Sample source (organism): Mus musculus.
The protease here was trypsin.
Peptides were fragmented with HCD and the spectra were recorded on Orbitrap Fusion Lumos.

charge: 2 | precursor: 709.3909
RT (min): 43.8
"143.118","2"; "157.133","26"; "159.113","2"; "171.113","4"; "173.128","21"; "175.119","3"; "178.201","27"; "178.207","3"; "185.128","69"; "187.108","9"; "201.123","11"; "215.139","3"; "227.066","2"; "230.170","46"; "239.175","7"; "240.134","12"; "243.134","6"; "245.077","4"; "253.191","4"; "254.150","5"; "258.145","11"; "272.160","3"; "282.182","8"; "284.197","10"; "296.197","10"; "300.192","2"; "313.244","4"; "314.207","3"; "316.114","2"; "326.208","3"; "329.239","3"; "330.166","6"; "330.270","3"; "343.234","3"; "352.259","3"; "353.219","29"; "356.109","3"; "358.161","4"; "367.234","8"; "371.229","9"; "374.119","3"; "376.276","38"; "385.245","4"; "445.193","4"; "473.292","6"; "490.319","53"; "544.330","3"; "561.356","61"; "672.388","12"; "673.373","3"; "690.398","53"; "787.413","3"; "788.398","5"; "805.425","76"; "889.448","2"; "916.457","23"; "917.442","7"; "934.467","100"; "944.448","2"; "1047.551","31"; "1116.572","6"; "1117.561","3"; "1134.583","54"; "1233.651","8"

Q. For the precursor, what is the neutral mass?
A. In daltons, 1416.767, from (m/z − 1.00728) × 2.

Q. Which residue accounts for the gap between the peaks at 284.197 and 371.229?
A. Gap of 87.032 observed, consistent with residue mass 87.032 for serine (S).

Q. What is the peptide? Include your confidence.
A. IAVSIEDEANK(tmt)
Match confidence: firm
Competing matches: -

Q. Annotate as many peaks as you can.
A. [(376.276, "y_1"), (490.319, "y_2"), (561.356, "y_3"), (690.398, "y_4"), (805.425, "y_5"), (934.467, "y_6"), (1047.551, "y_7"), (1134.583, "y_8"), (1233.651, "y_9"), (185.128, "b_2"), (284.197, "b_3"), (371.229, "b_4"), (473.292, "y_2-NH3"), (544.330, "y_3-NH3"), (672.388, "y_4-H2O"), (673.373, "y_4-NH3"), (787.413, "y_5-H2O"), (788.398, "y_5-NH3"), (916.457, "y_6-H2O"), (917.442, "y_6-NH3"), (1116.572, "y_8-H2O"), (1117.561, "y_8-NH3"), (353.219, "b_4-H2O"), (157.133, "a_2"), (343.234, "a_4"), (143.118, "internal AV-CO"), (159.113, "internal VS-CO"), (171.113, "internal AV"), (173.128, "internal SI-CO"), (187.108, "internal VS"), (201.123, "internal SI"), (215.139, "internal IE-CO"), (227.066, "internal ED-H2O"), (240.134, "internal AVS-H2O"), (243.134, "internal IE"), (245.077, "internal ED"), (258.145, "internal AVS"), (282.182, "internal VSI-H2O"), (300.192, "internal VSI"), (316.114, "internal DEA"), (330.166, "internal SIE"), (356.109, "internal EDE-H2O"), (358.161, "internal IED"), (374.119, "internal EDE"), (445.193, "internal SIED"), (230.170, "whole tag")]

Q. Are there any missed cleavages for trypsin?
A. No, none.

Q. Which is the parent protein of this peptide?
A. Constitutive coactivator of PPAR-gamma-like protein 1 (FAM120A, Q6A0A9), residues 581 to 591.

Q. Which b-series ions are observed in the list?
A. b2, b3 and b4.